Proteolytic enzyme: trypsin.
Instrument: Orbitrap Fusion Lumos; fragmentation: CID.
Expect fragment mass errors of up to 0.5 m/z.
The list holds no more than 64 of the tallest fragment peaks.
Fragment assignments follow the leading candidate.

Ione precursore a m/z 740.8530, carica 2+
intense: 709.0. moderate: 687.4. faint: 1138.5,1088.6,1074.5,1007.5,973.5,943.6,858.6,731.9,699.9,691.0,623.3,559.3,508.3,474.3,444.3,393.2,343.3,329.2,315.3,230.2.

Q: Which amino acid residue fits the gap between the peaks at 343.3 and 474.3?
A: Gap of 131.0 observed, consistent with residue mass 131.0 for methionine (M).

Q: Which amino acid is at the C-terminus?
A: Arginine (R)

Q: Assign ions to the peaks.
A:
393.2	y3 +M[Oxidation]AR
508.3	y4 +D
623.3	y5 +D
1007.5	y9
1138.5	y10 +M
343.3	b1 +[TMT6plex]-L
474.3	b2 +M
858.6	b6
973.5	b7 +D
1088.6	b8 +D
315.3	a1
731.9	precursor-H2O 2+

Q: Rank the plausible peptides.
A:
  [TMT6plex]-LMPTADDDM[Oxidation]AR: firm